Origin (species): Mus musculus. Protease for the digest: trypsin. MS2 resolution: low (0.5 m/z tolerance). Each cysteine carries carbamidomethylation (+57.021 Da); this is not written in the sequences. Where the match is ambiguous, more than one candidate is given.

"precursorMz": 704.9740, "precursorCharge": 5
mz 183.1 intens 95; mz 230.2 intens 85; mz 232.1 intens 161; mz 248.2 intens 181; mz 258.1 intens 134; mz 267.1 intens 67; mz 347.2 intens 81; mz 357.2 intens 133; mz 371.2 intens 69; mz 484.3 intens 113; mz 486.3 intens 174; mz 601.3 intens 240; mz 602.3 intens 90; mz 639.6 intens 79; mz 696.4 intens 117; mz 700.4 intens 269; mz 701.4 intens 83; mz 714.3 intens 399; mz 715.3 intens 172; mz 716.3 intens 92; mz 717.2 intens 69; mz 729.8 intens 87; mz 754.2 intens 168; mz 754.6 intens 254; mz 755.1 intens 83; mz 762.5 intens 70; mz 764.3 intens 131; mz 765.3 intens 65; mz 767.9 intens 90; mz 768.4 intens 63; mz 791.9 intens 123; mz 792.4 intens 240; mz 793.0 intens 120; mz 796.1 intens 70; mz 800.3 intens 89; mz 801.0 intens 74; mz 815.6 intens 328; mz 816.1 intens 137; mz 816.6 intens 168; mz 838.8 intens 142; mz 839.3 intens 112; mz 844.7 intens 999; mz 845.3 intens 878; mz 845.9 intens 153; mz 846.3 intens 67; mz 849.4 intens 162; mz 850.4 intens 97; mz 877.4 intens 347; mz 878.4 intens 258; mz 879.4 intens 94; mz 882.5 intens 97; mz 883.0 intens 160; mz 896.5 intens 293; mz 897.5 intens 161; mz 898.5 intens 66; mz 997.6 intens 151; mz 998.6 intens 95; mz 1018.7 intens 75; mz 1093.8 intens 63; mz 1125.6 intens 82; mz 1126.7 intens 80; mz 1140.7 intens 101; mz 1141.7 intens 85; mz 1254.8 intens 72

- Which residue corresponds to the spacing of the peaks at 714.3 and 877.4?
  Between the peaks lies a gap of 163.1, matching tyrosine (Y), for which the residue mass is 163.1.

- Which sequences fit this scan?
  LPCVEDYLSAILNRVCLLHEKTPVSEHVTK [secure]

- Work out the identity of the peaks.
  {"a2": 183.1, "y2-18": 230.2, "y2": 248.2, "y3": 347.2, "b3": 371.2, "y4": 484.3, "y12^2+ or b6-18": 696.4, "y6": 700.4, "y6 isotope": 701.4, "b6": 714.3, "b6 isotope": 715.3, "y19^3+": 754.2, "y20^3+": 791.9, "y21^3+": 815.6, "y22^3+": 844.7, "a7": 849.4, "b7": 877.4, "y23^3+": 882.5, "y8": 896.5, "y8 isotope": 897.5, "y9": 997.6, "y9 isotope": 998.6, "y10": 1125.6, "y11": 1254.8}

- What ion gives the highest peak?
  mz=844.7; ion=y22^3+; description=the last 22 residues (SAILNRVCLLHEKTPVSEHVTK), charge 3+